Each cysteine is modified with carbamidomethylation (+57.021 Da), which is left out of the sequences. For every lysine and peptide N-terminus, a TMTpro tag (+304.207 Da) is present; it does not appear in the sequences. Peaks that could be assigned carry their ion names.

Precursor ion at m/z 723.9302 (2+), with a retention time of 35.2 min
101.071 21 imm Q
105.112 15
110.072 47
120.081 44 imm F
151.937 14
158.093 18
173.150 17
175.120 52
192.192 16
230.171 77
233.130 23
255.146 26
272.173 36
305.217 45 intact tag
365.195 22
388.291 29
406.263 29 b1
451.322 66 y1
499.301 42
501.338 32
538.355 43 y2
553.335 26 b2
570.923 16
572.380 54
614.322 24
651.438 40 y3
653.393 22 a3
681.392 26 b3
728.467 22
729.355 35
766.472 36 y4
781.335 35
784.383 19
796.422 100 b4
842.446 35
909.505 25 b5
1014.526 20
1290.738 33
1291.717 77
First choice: TFQDLSK (high)
PTMs: only the fixed ones
Formula: C53[13C]14H109N11[15N]4O19
Share of listed intensity explained: 38%
Protein match: Glutamate receptor ionotropic, delta-1 (Grid1, Q61627)
Protein positions: 667-673
Neutral mass: 1445.846 Da
Residues whose order the peaks leave open: none

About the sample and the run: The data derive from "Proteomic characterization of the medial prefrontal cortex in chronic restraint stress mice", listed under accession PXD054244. organism=Mus musculus. Conditions of this sample: material: medial prefrontal cortex. The peptides result from digestion with trypsin. Spectrometer: Orbitrap Fusion Lumos.